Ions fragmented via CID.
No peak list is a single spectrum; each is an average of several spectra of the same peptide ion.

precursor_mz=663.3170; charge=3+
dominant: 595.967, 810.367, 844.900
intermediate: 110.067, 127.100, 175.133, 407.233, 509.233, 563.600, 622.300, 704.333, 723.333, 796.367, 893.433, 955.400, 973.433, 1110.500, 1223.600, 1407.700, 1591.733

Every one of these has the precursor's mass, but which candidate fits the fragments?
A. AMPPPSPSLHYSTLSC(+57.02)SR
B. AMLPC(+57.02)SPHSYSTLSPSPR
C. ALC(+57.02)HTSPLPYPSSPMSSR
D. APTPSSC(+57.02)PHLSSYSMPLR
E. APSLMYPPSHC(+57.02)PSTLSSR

AMPPPSPSLHYSTLSC(+57.02)SR (A).

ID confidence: very strong, 99%
Peaks accounted for: y4 509.233 | y15(3+) 563.600 | y5 622.300 | y12(2+) 704.333 | y6 723.333 | y14(2+) 796.367 | y7 810.367 | y15(2+) 844.900 | y16(2+) 893.433 | y8-H2O 955.400 | y8 973.433 | y9 1110.500 | y10 1223.600 | y12 1407.700 | y14 1591.733